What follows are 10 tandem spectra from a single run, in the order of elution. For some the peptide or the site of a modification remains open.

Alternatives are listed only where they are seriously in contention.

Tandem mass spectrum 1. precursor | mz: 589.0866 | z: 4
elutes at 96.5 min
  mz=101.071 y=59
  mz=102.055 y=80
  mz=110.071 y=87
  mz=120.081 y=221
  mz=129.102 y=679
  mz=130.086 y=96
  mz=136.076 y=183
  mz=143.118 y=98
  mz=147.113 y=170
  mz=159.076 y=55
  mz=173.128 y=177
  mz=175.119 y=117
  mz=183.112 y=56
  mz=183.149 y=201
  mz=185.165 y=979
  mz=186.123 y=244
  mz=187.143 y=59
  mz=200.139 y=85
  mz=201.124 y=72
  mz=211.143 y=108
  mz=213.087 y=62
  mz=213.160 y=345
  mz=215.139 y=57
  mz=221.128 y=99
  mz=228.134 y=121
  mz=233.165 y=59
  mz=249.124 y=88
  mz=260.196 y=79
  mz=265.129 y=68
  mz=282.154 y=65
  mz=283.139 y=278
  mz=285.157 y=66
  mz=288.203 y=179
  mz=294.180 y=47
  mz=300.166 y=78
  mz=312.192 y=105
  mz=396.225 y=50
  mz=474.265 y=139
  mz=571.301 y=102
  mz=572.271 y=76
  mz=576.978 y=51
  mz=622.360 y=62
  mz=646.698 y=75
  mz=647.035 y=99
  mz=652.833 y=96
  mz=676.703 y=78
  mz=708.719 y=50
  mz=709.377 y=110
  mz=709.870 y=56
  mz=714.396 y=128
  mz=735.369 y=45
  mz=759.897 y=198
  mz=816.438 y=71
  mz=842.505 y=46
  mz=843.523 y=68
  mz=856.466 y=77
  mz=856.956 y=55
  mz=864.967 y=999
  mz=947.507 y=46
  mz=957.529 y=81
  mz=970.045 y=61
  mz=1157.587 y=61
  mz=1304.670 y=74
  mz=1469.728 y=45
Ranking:
#1 LVINGKPITIFQERD[+57.0215]PTNIK (0.35)
#2 LVINGKPITIFQE[+57.0215]RDPTNIK (0.35)
The fragments leave the site open.
Ions assigned (top candidate): y1 147.11; y2 260.20; y9 1157.59; y10 1304.67; y10^2 652.83; y11^2 709.38; y12^2 759.90; y13^2 816.44; y14^2 864.97; y14^3 576.98; y16^2 957.53; y17^3 676.70; y18^3 714.40; b2 213.16; y1-H2O 129.10; y1-NH3 130.09; y14-NH3^2 856.47; a2 185.17; int PI-CO 183.15; int GK 186.12; int IT-CO 187.14; int IN-CO 200.14; int PI 211.14; int IT 215.14; int IN 228.13; int ING 285.16; int PIT-H2O 294.18; int NGK 300.17; int PIT 312.19; imm Q 101.07; imm E 102.06; imm F 120.08

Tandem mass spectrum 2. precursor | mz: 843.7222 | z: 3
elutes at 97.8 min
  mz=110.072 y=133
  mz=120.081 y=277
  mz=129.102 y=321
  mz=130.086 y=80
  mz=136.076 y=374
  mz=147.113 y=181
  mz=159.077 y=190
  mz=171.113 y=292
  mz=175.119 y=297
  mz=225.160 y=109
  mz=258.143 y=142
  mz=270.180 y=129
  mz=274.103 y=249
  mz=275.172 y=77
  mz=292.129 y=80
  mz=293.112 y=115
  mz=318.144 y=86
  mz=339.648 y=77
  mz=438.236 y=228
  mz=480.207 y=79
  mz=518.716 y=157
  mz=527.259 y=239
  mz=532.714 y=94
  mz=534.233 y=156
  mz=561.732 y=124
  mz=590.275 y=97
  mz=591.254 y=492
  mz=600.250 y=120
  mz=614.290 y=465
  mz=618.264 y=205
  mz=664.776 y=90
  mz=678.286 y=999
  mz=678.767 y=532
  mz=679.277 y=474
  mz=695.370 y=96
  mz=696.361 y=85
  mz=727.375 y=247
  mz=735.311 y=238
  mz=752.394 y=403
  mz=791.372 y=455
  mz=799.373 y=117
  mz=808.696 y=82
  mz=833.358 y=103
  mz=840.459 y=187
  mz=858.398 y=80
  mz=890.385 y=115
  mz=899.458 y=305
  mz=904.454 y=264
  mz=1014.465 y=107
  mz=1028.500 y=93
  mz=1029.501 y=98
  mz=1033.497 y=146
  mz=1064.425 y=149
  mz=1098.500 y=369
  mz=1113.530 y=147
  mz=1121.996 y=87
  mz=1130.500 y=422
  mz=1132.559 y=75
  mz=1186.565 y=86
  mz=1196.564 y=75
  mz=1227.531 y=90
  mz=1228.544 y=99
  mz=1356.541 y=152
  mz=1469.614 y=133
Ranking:
#1 LGVPGYYHSQGC[+71.0371]YELISGPM[+15.9949]DR (0.50)
#2 LGVPGYYHSQGC[+71.0371]YELISGP[+15.9949]MDR (0.20)
The fragments leave the site open.
Ions assigned (top candidate): y1 175.12; y4 534.23; y5 591.25; y6 678.29; y6^2 339.65; y7 791.37; y8 904.45; y9 1033.50; y10 1196.56; y15^2 890.39; y19^2 1130.50; b2 171.11; b3 270.18; y5-CH4SO 527.26; y6-CH4SO 614.29; y7-CH4SO 727.38; y8-CH4SO 840.46; y10-CH4SO 1132.56; y10-NH3^2 590.28; y15-CH4SO^2 858.40; y19-CH4SO^2 1098.50; int ISG 258.14; int PGY 318.14; int PGYYH 618.26; imm H 110.07; imm Y 136.08

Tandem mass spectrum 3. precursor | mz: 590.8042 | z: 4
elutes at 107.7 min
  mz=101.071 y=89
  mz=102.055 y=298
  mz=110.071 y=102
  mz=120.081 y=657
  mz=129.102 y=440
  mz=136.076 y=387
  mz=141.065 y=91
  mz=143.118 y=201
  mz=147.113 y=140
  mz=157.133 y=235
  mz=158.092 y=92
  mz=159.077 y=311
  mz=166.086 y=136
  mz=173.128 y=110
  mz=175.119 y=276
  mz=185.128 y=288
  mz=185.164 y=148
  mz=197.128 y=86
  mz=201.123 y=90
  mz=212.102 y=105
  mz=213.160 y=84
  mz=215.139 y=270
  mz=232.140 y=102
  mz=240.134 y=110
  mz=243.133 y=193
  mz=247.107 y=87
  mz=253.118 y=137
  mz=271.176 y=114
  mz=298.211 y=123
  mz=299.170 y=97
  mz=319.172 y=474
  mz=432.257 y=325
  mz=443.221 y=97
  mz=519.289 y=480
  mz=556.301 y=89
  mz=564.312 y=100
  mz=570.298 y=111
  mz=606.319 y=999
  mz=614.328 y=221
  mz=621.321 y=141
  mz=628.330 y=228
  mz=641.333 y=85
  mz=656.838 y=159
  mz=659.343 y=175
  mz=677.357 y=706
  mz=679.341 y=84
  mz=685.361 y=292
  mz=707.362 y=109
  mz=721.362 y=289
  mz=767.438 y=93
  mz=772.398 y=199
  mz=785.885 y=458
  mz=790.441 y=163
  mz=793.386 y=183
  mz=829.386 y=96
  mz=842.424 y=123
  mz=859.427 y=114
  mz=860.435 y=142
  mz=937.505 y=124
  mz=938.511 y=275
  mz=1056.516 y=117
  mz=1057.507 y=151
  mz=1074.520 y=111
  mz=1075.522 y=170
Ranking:
#1 KQADLEK[+57.0215]EELAEELASSLSGR (0.25)
#2 KQADLEKEE[+57.0215]LAEELASSLSGR (0.20)
#3 KQADLEKE[+57.0215]ELAEELASSLSGR (0.20)
The fragments leave the site open.
Ions assigned (top candidate): y1 175.12; y2 232.14; y3 319.17; y4 432.26; y5 519.29; y6 606.32; y7 677.36; y8 790.44; b4 443.22; b10^2 621.32; b11^2 656.84; b12^2 721.36; b13^2 785.89; b14^2 842.42; y1-NH3 158.09; y7-H2O 659.34; b2-NH3 240.13; b2-H2O^2 120.08; b19-NH3^2 1056.52; int AS-H2O 141.07; int LA-CO 157.13; int AS 159.08; int SL-CO 173.13; int LA 185.13; int SL 201.12; int LE-CO 215.14; int LE 243.13; imm Q 101.07; imm E 102.06

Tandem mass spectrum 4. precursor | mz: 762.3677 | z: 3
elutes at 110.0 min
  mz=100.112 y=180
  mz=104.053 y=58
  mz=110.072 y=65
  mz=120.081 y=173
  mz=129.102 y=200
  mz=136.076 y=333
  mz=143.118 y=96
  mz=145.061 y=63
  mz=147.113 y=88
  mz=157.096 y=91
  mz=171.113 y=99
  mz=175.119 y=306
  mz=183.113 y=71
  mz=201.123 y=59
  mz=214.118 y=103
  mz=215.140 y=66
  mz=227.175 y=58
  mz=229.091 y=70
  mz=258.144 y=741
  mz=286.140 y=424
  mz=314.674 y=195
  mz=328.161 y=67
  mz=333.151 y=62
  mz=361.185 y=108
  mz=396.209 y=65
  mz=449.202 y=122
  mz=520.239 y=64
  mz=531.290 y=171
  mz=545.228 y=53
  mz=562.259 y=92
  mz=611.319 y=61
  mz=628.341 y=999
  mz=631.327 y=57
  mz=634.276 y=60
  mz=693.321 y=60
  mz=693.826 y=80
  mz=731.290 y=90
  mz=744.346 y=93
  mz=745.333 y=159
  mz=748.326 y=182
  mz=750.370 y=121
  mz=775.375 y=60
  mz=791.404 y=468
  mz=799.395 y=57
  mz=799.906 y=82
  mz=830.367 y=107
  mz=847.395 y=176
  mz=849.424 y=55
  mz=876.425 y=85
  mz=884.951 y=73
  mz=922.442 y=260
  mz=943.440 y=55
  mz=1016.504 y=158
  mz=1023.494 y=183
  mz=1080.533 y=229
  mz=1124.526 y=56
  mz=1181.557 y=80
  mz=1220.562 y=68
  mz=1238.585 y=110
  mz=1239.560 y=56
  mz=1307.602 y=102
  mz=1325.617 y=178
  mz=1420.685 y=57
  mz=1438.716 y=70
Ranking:
#1 D[+57.0215]LYANNVLSGGTTMYPGIADR (0.35)
#2 [+57.0215]-DLYANNVLSGGTTMYPGIADR (0.35)
The fragments leave the site open.
Ions assigned (top candidate): y1 175.12; y3 361.19; y5 531.29; y6 628.34; y6^2 314.67; y7 791.40; y7^2 396.21; y8 922.44; y9 1023.49; y10 1124.53; y11 1181.56; y12 1238.59; y13 1325.62; y14 1438.72; b2 286.14; b3 449.20; b4 520.24; b5 634.28; b6 748.33; b7 847.40; y6-NH3 611.32; y12-H2O 1220.56; y13-H2O 1307.60; y14-H2O 1420.69; b6-NH3 731.29; b7-NH3 830.37; b8-NH3 943.44; a1 145.06; a2 258.14; int GI-CO 143.12; int GI 171.11; int LS-H2O 183.11; int LS 201.12; int NV 214.12; int NN 229.09; int NNV 328.16; imm M 104.05; imm Y 136.08

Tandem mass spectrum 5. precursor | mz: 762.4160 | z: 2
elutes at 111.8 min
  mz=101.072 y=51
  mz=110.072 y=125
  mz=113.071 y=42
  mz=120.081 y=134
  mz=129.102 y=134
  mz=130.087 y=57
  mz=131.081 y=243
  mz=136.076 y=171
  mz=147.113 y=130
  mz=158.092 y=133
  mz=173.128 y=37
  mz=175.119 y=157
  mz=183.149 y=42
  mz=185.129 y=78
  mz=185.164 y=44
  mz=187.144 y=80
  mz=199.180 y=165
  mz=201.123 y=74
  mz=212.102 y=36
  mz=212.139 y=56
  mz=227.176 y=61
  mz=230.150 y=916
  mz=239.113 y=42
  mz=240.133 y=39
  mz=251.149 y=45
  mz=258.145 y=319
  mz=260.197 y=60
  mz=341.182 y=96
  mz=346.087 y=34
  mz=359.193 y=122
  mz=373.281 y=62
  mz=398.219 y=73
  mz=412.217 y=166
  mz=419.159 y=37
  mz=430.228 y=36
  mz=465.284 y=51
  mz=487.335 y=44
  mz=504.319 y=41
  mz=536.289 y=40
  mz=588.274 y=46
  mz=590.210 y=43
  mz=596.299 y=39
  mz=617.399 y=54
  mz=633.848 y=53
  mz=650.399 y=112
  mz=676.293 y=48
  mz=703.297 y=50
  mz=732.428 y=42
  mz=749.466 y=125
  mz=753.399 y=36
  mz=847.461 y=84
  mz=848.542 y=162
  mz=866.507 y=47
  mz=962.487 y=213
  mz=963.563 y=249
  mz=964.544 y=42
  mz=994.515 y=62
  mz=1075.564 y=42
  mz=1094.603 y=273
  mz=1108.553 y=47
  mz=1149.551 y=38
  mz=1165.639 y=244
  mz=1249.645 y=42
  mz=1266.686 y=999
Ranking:
#1 [+57.0215]-TVTAMDVVYALKR (0.60)
Ions assigned: y1 175.12; y4 487.34; y5 650.40; y6 749.47; y7 848.54; y8 963.56; y9 1094.60; y10 1165.64; y11 1266.69; y11^2 633.85; b2 258.15; b3 359.19; b4 430.23; b6 676.29; y1-NH3 158.09; b2-H2O 240.13; b3-H2O 341.18; b4-H2O 412.22; a1 131.08; a2 230.15; int VT-CO 173.13; int AL 185.13; int VT 201.12; int TAMD 419.16; imm Y 136.08

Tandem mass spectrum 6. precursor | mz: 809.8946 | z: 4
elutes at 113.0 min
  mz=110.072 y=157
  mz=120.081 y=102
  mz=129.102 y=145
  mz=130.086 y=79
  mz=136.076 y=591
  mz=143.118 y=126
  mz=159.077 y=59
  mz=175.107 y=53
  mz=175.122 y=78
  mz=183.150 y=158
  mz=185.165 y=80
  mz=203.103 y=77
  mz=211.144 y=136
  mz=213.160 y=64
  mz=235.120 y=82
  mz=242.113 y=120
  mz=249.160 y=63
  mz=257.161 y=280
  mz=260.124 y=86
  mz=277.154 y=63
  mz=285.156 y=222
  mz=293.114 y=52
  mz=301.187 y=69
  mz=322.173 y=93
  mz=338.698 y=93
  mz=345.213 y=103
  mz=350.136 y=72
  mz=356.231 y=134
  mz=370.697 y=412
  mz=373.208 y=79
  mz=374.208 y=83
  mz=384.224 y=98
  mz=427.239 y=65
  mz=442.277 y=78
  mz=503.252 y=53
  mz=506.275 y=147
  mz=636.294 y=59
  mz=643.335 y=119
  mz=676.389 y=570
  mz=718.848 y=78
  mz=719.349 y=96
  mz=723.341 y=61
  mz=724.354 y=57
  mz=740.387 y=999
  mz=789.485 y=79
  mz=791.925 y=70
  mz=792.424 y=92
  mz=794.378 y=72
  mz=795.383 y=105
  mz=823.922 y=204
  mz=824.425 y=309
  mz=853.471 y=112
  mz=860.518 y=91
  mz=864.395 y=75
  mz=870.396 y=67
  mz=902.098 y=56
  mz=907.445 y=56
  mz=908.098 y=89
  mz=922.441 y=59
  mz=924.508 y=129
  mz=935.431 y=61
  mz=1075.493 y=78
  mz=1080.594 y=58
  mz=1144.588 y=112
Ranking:
#1 TTGIVLDSGDGVTHNVPIYEGYALPHAIM[+15.9949]R with an aluminium ion in place of three protons (+23.958 Da); the site is not settled (0.90)
Ions assigned: y4 506.28; y5 643.34; y5^2 322.17; y6 740.39; y6^2 370.70; y7 853.47; y7^2 427.24; y8 924.51; y10 1144.59; y12^2 718.85; y14^2 823.92; y25^3 922.44; b2 203.10; b3 260.12; b4 373.21; b7 724.35; b21^2 1075.49; y4-CH4SO 442.28; y6-CH4SO 676.39; y6-CH4SO^2 338.70; y10-CH4SO 1080.59; y14-CH4SO^2 791.93; b3-H2O 242.11; a2 175.11; a4 345.21; int TG 159.08; int PI-CO 183.15; int IV-CO 185.17; int PI 211.14; int IV 213.16; int PH 235.12; int IY-CO 249.16; int IY 277.15; int YE 293.11; int YEG 350.14; int PIY 374.21; int PIYE 503.25; imm H 110.07; imm Y 136.08; y12^2+i 719.35; y14-CH4SO^2+i 792.42; y14^2+i 824.43

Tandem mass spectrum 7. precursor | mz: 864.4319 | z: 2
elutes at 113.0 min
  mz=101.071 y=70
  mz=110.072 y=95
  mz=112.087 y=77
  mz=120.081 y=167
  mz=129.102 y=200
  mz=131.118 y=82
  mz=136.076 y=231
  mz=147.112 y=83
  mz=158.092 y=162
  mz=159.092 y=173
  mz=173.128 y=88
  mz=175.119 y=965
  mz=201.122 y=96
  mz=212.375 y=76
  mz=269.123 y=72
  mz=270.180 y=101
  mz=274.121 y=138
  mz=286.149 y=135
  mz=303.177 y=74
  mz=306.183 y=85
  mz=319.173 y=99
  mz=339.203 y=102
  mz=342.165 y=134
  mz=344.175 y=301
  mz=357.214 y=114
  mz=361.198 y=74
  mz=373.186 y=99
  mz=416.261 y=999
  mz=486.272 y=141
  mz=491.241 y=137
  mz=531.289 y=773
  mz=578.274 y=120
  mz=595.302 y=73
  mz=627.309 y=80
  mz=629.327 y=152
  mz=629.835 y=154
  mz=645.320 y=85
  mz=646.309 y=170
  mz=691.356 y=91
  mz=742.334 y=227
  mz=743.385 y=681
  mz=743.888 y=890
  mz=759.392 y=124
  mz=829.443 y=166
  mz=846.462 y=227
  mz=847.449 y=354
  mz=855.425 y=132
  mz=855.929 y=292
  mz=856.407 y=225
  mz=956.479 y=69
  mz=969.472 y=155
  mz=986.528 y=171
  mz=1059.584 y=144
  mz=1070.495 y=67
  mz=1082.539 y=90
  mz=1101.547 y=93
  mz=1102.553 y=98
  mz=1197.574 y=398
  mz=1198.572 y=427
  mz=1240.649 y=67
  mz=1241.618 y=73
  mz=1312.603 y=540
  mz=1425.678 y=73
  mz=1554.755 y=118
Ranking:
#1 [+27.9949]-VDVERDNLIDDLQR (0.85)
Molecular formula: C71H118N22O28
Ions assigned: y1 175.12; y2 303.18; y3 416.26; y4 531.29; y5 646.31; y6 759.39; y8 986.53; y9 1101.55; y10^2 629.33; y12^2 743.39; b3 342.17; b5 627.31; b6 742.33; b8 969.47; b9 1082.54; b10 1197.57; b11 1312.60; b12 1425.68; y1-NH3 158.09; y2-NH3 286.15; prec-H2O^2 855.43; prec-NH3^2 855.93; imm Q 101.07; imm R-NH3 112.09; y10^2+i 629.84; y12^2+i 743.89; y9+i 1102.55; b10+i 1198.57

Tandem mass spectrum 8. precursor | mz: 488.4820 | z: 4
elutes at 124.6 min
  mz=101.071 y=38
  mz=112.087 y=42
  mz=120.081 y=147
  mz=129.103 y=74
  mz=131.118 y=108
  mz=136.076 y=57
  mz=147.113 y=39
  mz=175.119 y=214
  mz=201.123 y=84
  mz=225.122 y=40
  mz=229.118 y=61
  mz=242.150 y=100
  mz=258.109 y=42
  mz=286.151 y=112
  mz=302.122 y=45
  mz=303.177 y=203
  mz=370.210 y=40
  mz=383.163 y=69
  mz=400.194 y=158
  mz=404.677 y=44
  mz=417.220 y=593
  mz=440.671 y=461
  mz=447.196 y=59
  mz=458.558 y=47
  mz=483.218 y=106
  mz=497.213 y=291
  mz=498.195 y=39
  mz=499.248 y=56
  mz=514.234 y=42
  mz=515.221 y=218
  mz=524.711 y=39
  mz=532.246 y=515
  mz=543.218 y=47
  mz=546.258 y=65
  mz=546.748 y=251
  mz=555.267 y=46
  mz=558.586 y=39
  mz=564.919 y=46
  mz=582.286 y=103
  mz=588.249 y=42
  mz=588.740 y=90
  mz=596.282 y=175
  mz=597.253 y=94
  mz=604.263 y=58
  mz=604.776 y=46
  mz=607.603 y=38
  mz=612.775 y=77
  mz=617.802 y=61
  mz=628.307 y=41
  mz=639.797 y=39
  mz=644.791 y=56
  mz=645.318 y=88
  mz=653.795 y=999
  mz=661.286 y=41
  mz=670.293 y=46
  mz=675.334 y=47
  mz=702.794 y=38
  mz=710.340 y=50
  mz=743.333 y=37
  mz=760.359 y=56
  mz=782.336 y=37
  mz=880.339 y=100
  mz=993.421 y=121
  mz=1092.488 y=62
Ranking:
#1 LQQELDDLVVDLDNQR with a calcium ion in place of two protons (+37.947 Da) (unlocalised) (0.90)
Ions assigned: y1 175.12; y2 303.18; y3 417.22; y4 532.25; y6 760.36; y11^2 670.29; b2 242.15; b3 370.21; b4 499.25; b7 880.34; b8 993.42; b9 1092.49; y2-NH3 286.15; y3-NH3 400.19; y4-H2O 514.23; y4-NH3 515.22; y5-NH3 628.31; y6-NH3 743.33; y11-H2O^2 661.29; b2-NH3 225.12; imm Q 101.07; imm R-NH3 112.09

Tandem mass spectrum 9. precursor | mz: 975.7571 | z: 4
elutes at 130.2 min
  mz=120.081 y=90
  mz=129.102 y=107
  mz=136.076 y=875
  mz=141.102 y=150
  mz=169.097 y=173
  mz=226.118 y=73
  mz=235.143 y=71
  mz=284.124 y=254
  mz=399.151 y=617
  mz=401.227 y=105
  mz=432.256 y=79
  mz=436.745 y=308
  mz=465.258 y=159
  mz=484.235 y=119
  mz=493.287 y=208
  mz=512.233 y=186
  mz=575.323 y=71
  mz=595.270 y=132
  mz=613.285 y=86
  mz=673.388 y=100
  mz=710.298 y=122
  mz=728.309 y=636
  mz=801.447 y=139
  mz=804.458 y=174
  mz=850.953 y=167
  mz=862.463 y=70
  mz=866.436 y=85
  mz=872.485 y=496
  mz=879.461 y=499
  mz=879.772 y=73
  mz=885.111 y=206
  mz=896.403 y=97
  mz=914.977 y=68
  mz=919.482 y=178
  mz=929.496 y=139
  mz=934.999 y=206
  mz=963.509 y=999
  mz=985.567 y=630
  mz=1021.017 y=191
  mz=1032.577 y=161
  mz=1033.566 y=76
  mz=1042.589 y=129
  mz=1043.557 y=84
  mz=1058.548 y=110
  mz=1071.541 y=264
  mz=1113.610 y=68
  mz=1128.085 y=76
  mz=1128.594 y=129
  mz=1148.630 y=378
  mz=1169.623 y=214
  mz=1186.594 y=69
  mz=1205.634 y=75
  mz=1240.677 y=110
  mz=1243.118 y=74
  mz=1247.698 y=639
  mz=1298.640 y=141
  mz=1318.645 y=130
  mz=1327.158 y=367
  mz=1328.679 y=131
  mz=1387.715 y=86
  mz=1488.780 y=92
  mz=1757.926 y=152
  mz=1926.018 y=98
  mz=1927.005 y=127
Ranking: not identified

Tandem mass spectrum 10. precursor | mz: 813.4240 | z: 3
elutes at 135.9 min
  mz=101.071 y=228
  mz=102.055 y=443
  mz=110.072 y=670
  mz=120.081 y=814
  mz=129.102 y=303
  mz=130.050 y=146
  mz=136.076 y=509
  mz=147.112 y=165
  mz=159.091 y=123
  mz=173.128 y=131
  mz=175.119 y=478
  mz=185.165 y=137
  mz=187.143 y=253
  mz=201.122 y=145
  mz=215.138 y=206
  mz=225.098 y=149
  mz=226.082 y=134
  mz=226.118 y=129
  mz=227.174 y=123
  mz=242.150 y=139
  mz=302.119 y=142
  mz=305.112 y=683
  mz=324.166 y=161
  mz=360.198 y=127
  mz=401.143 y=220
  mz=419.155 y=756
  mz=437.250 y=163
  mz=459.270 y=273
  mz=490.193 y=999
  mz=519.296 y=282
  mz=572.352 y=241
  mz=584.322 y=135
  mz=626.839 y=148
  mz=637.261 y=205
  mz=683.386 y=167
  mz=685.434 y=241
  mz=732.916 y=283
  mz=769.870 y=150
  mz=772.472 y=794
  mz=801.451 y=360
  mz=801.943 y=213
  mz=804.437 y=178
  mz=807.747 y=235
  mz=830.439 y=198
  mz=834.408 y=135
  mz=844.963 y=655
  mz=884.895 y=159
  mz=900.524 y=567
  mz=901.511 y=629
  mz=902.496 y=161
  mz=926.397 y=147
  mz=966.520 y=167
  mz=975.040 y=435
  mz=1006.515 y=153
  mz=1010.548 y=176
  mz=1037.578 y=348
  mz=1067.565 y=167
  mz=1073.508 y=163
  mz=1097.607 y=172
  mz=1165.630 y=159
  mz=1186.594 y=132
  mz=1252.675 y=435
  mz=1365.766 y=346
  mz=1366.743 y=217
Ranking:
#1 [+27.9949]-FENAFLSHVISQHQSLLGNIR (0.70)
Ions assigned: y1 175.12; y4 459.27; y5 572.35; y6 685.43; y7 772.47; y8 900.52; y9 1037.58; y9^2 519.30; y10 1165.63; y11 1252.68; y11^2 626.84; y12 1365.77; y12^2 683.39; y13^2 732.92; y14^2 801.45; y15^2 844.96; y16^2 901.51; y17^2 975.04; y18^2 1010.55; y19^2 1067.57; b2 305.11; b3 419.16; b4 490.19; b5 637.26; b9 1073.51; b10 1186.59; b13^2 769.87; y17-NH3^2 966.52; b3-H2O 401.14; prec-NH3^3 807.75; int LS-CO 173.13; int LS 201.12; int SH 225.10; int LL 227.17; int SHV 324.17; int LSHV 437.25; imm Q 101.07; imm E 102.06; imm H 110.07; imm F 120.08

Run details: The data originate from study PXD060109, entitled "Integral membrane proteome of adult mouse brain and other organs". In terms of species, the sample is from Mus musculus. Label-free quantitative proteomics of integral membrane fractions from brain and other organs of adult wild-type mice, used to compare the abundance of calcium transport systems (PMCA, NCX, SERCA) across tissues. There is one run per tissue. The peptides result from digestion with trypsin.